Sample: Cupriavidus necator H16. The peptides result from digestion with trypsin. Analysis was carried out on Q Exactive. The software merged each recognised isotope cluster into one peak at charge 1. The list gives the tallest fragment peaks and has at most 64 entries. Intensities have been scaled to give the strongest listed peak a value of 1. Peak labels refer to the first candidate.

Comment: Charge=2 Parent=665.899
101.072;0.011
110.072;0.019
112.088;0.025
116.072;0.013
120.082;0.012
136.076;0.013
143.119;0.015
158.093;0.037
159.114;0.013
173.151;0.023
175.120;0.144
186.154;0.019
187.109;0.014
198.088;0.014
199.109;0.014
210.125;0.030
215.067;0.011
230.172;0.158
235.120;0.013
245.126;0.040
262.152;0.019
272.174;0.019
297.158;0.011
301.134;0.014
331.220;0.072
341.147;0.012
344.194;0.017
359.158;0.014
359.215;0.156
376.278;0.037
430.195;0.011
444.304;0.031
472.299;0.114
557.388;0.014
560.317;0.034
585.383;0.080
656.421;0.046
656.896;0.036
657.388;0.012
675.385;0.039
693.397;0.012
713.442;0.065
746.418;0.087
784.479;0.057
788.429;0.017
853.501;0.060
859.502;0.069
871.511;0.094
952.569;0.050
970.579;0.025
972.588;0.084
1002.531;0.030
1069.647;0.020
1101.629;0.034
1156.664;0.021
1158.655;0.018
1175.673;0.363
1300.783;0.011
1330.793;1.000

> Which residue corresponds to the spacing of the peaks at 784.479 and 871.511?
Observed difference: 87.032. Matching residue: serine (S). Residue mass: 87.032.

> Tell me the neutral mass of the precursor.
Computed: 1329.783 Da. Method: (m/z − 1.00728) × 2.

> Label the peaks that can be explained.
175.120 [y1], 262.152 [y2], 675.385 [y7], 746.418 [y8], 859.502 [y9], 972.588 [y10], 359.215 [b1], 472.299 [b2], 585.383 [b3], 656.421 [b4], 713.442 [b5], 784.479 [b6], 871.511 [b7], 970.579 [b8], 1069.647 [b9], 158.093 [y1-NH3], 245.126 [y2-NH3], 344.194 [y3-NH3], 853.501 [b7-H2O], 952.569 [b8-H2O], 331.220 [a1], 444.304 [a2], 557.388 [a3], 656.896 [p-H2O++], 657.388 [p-NH3++], 1330.793 [p], 159.114 [int. SV-CO], 187.109 [int. SV], 112.088 [immonium R-NH3], 230.172 [whole tag]

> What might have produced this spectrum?
(+229.16)-ELIAGASVVSR, probability 99%